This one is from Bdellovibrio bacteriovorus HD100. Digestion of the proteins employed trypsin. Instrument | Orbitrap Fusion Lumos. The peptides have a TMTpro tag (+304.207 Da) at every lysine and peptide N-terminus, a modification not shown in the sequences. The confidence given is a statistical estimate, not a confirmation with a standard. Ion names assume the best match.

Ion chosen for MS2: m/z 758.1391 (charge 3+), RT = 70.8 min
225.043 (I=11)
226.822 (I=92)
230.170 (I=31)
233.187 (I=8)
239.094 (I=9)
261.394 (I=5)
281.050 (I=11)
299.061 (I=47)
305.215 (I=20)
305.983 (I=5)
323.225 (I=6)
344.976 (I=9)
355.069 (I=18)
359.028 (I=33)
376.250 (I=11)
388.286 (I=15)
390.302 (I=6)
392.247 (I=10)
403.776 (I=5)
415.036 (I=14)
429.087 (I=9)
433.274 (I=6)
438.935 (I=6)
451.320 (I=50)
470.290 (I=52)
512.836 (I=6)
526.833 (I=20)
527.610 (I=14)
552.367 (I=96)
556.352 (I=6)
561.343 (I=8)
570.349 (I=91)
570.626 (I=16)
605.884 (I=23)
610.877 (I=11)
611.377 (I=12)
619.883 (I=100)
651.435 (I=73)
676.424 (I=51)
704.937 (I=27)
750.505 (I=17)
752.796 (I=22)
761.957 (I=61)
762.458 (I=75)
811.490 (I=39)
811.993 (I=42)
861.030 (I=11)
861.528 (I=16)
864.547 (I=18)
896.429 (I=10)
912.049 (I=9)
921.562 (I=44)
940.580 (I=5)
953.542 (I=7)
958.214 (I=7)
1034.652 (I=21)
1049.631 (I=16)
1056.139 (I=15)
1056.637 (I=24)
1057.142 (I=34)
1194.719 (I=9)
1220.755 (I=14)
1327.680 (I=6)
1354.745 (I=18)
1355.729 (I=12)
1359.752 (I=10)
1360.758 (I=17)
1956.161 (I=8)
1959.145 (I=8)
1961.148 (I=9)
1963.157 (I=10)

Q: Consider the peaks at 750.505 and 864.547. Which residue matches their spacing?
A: The gap amounts to 114.042; the matching residue is asparagine (N) at residue mass 114.043.

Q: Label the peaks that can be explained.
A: 451.320 is y1, 552.367 is y2, 651.435 is y3, 750.505 is y4, 864.547 is y5, 921.562 is y6, 1034.652 is y7, 1220.755 is y9, 610.877 is y9(2+), 392.247 is b1, 470.290 is b3(2+), 526.833 is b4(2+), 570.349 is b5(2+), 619.883 is b6(2+), 676.424 is b7(2+), 704.937 is b8(2+), 761.957 is b9(2+), 811.490 is b10(2+), 861.030 is b11(2+), 403.776 is b2-18(2+), 561.343 is b5-18(2+), 305.215 is whole tag, 611.377 is y9(2+) isotope, 762.458 is b9(2+) isotope, 811.993 is b10(2+) isotope, 861.528 is b11(2+) isotope

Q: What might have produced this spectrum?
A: SKDLSVIGNVVTK
Probability correct: 99%
Other candidates: none in contention

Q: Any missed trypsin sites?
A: 1 left uncut: after K2.

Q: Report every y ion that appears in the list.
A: y1, y2, y3, y4, y5, y6, y7 and y9.

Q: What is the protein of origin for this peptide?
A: Organic solvent tolerance-like N-terminal domain-containing protein (Bd0840, Q6MPL1), residues 133 to 145.

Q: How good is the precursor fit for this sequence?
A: The error is -1.3 ppm relative to the theoretical m/z of 758.1401.